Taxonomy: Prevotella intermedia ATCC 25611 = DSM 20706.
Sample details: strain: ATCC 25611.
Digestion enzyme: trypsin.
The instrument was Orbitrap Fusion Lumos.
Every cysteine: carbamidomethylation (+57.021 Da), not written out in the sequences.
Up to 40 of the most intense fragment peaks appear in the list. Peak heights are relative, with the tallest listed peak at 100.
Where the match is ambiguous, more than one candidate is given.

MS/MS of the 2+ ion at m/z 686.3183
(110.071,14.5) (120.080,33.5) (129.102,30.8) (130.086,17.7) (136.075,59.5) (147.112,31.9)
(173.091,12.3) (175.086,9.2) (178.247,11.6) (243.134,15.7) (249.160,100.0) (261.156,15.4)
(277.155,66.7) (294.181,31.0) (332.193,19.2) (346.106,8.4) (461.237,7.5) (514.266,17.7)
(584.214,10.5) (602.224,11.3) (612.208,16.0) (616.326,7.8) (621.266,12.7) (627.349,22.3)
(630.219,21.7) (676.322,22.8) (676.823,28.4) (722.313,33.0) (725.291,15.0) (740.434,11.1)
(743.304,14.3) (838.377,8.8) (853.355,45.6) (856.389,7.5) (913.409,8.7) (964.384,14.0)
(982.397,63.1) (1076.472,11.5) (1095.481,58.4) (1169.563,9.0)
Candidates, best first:
* LYIEMTCEAGGK (confident)
PTMs: only the fixed ones | Elemental formula: C58H94N14O20S2 | Error: +0.7 ppm | Cleavages seen: 9 of 11 | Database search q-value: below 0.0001
Assigned peaks:
* 129.102 = y(1)-18
* 130.086 = y(1)-17
* 136.075 = Y immonium
* 147.112 = y(1)
* 243.134 = int IE
* 249.160 = a(2)
* 261.156 = y(3)
* 277.155 = b(2)
* 332.193 = y(4)
* 461.237 = y(5)
* 621.266 = y(6)
* 722.313 = y(7)
* 853.355 = y(8)
* 964.384 = y(9)-18
* 982.397 = y(9)
* 1095.481 = y(10)